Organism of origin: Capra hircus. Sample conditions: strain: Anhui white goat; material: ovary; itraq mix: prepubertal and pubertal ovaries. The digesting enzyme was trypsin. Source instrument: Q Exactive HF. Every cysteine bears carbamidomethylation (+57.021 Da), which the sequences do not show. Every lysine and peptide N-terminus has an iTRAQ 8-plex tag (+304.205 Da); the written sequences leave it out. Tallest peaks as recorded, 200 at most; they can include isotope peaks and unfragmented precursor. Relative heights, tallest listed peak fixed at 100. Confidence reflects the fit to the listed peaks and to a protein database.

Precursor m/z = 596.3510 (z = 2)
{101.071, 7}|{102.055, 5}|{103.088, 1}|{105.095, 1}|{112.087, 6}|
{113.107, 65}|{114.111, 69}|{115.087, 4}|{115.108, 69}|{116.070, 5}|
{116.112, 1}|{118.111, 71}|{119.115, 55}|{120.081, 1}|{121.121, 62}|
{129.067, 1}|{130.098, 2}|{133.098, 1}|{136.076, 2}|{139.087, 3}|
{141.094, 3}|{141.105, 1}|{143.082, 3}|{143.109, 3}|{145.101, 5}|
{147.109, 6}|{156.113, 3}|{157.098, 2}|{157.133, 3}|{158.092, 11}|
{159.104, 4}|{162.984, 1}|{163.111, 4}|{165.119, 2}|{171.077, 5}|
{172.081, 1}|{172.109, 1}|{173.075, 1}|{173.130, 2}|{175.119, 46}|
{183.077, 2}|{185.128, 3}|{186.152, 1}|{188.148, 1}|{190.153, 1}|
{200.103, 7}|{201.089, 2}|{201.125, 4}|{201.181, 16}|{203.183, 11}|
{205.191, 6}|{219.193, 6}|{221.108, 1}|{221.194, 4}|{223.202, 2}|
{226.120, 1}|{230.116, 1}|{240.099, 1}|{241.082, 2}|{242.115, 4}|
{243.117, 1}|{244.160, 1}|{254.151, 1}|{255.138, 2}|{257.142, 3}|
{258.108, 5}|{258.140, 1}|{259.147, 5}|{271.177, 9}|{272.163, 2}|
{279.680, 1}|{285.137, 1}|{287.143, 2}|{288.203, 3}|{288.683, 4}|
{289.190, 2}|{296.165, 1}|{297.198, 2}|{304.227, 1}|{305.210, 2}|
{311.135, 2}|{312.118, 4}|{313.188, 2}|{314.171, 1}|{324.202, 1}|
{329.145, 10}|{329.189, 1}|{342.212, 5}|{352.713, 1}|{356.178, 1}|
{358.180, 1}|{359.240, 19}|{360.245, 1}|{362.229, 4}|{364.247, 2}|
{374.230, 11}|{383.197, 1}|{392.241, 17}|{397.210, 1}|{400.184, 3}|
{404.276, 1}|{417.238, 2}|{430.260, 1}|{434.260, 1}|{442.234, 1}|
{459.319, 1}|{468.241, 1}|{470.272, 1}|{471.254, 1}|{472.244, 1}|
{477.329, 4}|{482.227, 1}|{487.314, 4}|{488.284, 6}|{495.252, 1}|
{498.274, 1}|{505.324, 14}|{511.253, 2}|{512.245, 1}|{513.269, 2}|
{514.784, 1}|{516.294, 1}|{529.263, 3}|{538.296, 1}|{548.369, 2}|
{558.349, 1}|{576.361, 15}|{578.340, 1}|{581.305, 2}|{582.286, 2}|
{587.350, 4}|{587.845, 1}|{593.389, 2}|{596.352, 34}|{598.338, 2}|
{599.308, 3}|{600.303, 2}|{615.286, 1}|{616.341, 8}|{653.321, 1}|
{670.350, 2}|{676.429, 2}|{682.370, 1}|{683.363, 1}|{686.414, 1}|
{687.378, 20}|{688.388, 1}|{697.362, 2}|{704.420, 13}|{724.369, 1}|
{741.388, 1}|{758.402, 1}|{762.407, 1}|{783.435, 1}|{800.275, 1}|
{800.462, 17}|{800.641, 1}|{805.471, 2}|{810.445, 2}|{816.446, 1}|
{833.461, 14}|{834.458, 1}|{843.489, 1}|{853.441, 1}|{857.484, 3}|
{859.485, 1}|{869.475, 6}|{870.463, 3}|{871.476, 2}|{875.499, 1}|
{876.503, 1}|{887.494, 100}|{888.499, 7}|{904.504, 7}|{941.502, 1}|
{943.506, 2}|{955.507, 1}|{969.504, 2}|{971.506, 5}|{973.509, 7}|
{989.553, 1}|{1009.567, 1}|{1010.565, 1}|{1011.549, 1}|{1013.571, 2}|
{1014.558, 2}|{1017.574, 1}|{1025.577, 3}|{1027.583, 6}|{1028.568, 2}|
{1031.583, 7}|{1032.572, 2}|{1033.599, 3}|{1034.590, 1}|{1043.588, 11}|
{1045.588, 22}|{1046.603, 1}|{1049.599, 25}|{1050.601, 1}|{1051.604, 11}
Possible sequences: {"SLAQEALR": "99%"}
Mods: only the fixed ones | Chemical formula: C44[13C]7H90N15[15N]O16 | Monoisotopic mass: 1190.6926 Da | Precursor error: -4.3 ppm | Bond coverage: 7 of 7 | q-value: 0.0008 | Neutral mass: 1190.687 Da | Residues whose order the peaks leave open: none
Matched peaks: [(118.111, "tag reporter"), (114.111, "tag reporter"), (115.108, "tag reporter"), (113.107, "tag reporter"), (121.121, "tag reporter"), (119.115, "tag reporter"), (175.119, "y1"), (596.352, "precursor²⁺"), (687.378, "y6"), (359.240, "y3"), (800.462, "y7"), (392.241, "b1"), (576.361, "b3"), (505.324, "b2"), (833.461, "b5"), (704.420, "b4"), (158.092, "y1-NH3"), (329.145, "int. AQE"), (271.177, "y2-NH3"), (616.341, "y5"), (200.103, "int. AQ"), (101.071, "Imm-Q"), (904.504, "b6"), (112.087, "Imm-R-NH3"), (488.284, "y4"), (258.108, "int. QE"), (342.212, "y3-NH3"), (102.055, "Imm-E"), (587.350, "precursor-H2O²⁺"), (477.329, "a2"), (487.314, "b2-H2O"), (288.203, "y2"), (185.128, "int. LA"), (157.133, "int. LA-CO"), (400.184, "int. AQEA"), (805.471, "a5"), (548.369, "a3"), (201.089, "int. EA"), (313.188, "int. LAQ"), (305.210, "whole tag"), (364.247, "a1"), (676.429, "a4"), (311.135, "int. AQE-H2O"), (670.350, "y6-NH3"), (183.077, "int. EA-H2O"), (558.349, "b3-H2O"), (471.254, "y4-NH3"), (816.446, "b5-NH3"), (240.099, "int. QE-H2O"), (470.272, "y4-H2O"), (116.112, "tag reporter"), (686.414, "b4-H2O"), (876.503, "a6"), (834.458, "b5 M+1"), (783.435, "y7-NH3"), (314.171, "int. EAL"), (230.116, "int. QE-CO"), (360.245, "y3 M+1"), (172.109, "int. AQ-CO")]